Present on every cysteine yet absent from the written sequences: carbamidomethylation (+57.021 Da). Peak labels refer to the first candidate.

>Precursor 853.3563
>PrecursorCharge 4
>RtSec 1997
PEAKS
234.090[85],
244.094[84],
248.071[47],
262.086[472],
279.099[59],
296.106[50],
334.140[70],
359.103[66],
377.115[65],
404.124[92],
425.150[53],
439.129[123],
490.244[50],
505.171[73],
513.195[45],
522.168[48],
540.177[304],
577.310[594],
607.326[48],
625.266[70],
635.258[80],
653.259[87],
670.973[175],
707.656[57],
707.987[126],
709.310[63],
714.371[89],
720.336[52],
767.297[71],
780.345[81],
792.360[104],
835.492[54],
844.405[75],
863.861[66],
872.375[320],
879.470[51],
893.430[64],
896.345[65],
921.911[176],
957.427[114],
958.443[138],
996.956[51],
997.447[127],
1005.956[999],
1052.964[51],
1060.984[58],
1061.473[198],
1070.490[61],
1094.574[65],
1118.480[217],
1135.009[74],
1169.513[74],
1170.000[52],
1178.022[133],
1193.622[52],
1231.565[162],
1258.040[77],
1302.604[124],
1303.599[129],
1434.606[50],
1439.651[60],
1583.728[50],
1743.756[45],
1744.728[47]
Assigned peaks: 234.090 = a2 | 244.094 = int(NE) | 248.071 = int(CS) | 262.086 = b2 | 279.099 = int(YD) | 359.103 = int(ECS-H2O) | 377.115 = int(ECS) | 404.124 = int(NEC) | 425.150 = b3 | 439.129 = int(CYD) | 505.171 = int(CSEQ) | 522.168 = b4-H2O | 540.177 = b4 | 577.310 = y5 | 625.266 = a5 | 653.259 = b5 | 670.973 = y18 3+ | 720.336 = y12 2+ | 767.297 = b6 | 792.360 = y14 2+ | 844.405 = y7 | 863.861 = y15-NH3 2+ | 872.375 = y15 2+ | 896.345 = b7 | 921.911 = y16 2+ | 957.427 = y17 2+ | 958.443 = y8 | 996.956 = y18-H2O 2+ | 997.447 = y18-NH3 2+ | 1005.956 = y18 2+ | 1060.984 = y19-H2O 2+ | 1061.473 = y19-NH3 2+ | 1118.480 = y9 | 1169.513 = y21-NH3 2+ | 1178.022 = y21 2+ | 1231.565 = y10 | 1258.040 = y22 2+ | 1302.604 = y11 | 1303.599 = y11 isotope | 1439.651 = y12 | 1583.728 = y14 | 1743.756 = y15
Leading candidate: TCYDINECSEQPAVCGSHAICNNH(ox)PGTFR (weak, 45%); alternatively TCYDINECSEQPAVCGSHAICNNHP(ox)GTFR (very weak, 10%)
Too few site-determining ions to place the modification firmly.
Observed mass: 3409.396 Da

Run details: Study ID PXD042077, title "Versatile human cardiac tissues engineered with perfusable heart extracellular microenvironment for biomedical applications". The sample under study is from Sus scrofa domesticus. Sample details: material: decellularized heart extracellular matrix hydrogel. Proteolytic enzyme: trypsin. Peptides were fragmented with HCD and the spectra were recorded on Q Exactive HF.